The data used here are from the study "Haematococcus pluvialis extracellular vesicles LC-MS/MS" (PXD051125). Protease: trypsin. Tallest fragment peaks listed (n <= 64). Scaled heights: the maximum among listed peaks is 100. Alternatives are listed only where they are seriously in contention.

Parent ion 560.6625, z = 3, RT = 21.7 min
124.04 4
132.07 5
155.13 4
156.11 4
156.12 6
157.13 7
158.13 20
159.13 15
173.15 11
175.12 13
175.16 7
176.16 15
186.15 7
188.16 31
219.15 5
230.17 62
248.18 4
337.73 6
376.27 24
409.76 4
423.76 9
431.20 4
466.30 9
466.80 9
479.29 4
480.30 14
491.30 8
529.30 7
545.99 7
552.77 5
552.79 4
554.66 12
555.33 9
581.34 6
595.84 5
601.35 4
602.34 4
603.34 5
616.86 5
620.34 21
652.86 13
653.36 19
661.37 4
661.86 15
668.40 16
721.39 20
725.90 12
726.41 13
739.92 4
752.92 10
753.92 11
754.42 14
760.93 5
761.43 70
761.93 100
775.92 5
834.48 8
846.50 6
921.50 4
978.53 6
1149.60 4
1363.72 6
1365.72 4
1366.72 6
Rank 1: [TMT6plex]-DK[TMT6plex]GSLTEDK[TMT6plex]
Estimated confidence: 99%
Alternatives: none
Monoisotopic mass: 1678.9710 Da | Backbone bonds with an ion: 8 of 8 | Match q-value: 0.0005 | Protein match: Nucleolar protein 56 (HaLaN_01415, A0A699YIN9) | Location: 223-231 | Neutral mass: 1678.966 Da | Order not shown by the fragments: none
Assignments:
- y(1), 376.27
- y(2), 491.30
- y(3), 620.34
- y(4), 721.39
- y(5), 834.48
- y(6), 921.50
- y(7), 978.53
- y(8)++, 668.40
- b(4), 846.50
- b(4)++, 423.76
- b(5)++, 480.30
- b(8)++, 652.86
- y(3)-H2O, 602.34
- prec-H2O+++, 554.66
- whole tag, 230.17
- b(8)++ M+1, 653.36